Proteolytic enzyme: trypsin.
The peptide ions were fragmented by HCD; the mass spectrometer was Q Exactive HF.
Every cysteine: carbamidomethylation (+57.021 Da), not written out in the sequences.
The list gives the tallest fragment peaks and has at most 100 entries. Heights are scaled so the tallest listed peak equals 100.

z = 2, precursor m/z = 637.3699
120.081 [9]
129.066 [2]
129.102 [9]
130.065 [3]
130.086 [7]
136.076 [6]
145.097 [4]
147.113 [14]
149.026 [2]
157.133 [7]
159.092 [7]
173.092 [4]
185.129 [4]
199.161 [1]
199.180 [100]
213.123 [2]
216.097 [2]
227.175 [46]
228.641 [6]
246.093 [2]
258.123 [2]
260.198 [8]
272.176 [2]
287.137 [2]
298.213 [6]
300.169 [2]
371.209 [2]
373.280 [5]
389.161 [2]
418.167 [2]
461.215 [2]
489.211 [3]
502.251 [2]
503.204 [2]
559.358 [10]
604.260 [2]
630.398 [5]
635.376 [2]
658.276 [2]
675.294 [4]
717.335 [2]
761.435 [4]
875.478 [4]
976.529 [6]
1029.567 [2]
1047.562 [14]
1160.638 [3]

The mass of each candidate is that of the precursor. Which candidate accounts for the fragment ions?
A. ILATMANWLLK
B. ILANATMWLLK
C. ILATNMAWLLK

The answer is C, ILATNMAWLLK. Matched b and y ions by option: 10 for A, 9 for B and 12 for C.

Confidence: 99%
Fragment assignments: 147.113 = y1, 260.198 = y2, 373.280 = y3, 559.358 = y4, 630.398 = y5, 761.435 = y6, 875.478 = y7, 976.529 = y8, 1047.562 = y9, 1160.638 = y10, 227.175 = b2, 298.213 = b3, 129.102 = y1-H2O, 130.086 = y1-NH3, 1029.567 = y9-H2O, 199.180 = a2, 145.097 = int AT-CO, 157.133 = int LA-CO, 173.092 = int AT, 185.129 = int LA, 216.097 = int TN, 246.093 = int NM, 258.123 = int AW, 272.176 = int WL-CO, 287.137 = int ATN, 300.169 = int WL, 371.209 = int AWL, 389.161 = int MAW, 502.251 = int MAWL, 503.204 = int NMAW, 159.092 = imm(W)